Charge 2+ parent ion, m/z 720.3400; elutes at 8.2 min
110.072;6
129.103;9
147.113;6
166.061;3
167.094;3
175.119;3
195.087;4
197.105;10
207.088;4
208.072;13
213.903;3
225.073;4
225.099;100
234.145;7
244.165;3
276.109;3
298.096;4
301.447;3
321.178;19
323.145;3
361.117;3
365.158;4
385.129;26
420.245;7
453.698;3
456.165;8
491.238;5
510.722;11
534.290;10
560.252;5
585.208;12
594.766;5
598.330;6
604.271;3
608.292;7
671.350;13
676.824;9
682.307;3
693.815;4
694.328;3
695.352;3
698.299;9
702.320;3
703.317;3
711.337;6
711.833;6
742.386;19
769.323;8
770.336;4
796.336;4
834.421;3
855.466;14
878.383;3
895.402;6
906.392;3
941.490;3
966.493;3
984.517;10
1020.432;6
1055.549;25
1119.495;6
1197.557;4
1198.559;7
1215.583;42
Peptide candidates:
1) SHC(+57.02)AEIAHNVSSK - 99%
Mods: carbamidomethylation on C3
Elemental formula: C58H94N20O21S
Matched intensity: 81%
Backbone bonds with an ion: 12 of 12
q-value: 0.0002
Taxon: Danio rerio
Residues whose order the peaks leave open: none
Peak annotations: 147.113 is y1, 234.145 is y2, 321.178 is y3, 420.245 is y4, 534.290 is y5, 671.350 is y6, 742.386 is y7, 855.466 is y8, 984.517 is y9, 1055.549 is y10, 1215.583 is y11, 608.292 is y11^2+, 676.824 is y12^2+, 225.099 is b2, 385.129 is b3, 456.165 is b4, 585.208 is b5, 698.299 is b6, 769.323 is b7, 906.392 is b8, 453.698 is b8^2+, 1020.432 is b9, 510.722 is b9^2+, 1119.495 is b10, 560.252 is b10^2+, 129.103 is y1-18, 966.493 is y9-18, 1197.557 is y11-18, 1198.559 is y11-17, 207.088 is b2-18, 594.766 is b11-18^2+, 197.105 is a2, 711.337 is prec-18^2+, 711.833 is prec-17^2+, 298.096 is internal-HC(+57.02), 323.145 is internal-AHN, 361.117 is internal-C(+57.02)AE, 110.072 is imm H

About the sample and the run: The biological material was derived from Danio rerio. Sample details: material: gastrointestinal tract. Protease used: trypsin. For these measurements the instrument was Q Exactive HF and fragmentation was done by HCD.